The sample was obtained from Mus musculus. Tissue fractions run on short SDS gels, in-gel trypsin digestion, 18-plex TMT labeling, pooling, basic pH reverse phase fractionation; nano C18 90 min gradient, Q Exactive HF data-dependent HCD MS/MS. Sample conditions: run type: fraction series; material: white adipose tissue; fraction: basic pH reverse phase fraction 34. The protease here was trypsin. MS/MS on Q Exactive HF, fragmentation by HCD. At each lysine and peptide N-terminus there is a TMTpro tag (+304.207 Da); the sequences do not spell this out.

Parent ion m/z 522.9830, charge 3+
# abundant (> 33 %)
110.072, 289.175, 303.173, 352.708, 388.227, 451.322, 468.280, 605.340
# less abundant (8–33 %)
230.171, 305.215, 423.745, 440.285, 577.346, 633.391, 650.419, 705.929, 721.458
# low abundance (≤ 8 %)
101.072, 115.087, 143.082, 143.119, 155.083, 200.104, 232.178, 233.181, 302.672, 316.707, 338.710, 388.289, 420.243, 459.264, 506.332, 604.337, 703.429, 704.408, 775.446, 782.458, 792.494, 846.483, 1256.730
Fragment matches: imm. Q 101.07, imm. H 110.07, internal AA-CO 115.09, internal AA 143.08, internal AQ 200.10, b2++ 303.17, cleaved tag 305.22, b3++ 352.71, b4++ 388.23, b5++ 423.75, a1 440.29, y1 451.32, b6++ 459.26, b1 468.28, a2 577.35, b2 605.34, y3-NH3 633.39, y3 650.42, b3 704.41, y4 721.46, b4 775.45, y5 792.49, b5 846.48
Proposed peptide: YHVAAAQAK [99%]
Modifications: only the fixed ones
Formula: C59[13C]14H117N15[15N]4O18
Calculated monoisotopic mass: 1565.9175 Da
Share of listed intensity explained: 83%
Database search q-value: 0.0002
Species: Mus musculus
Neutral mass: 1565.927 Da
Order not shown by the fragments: Q7-A8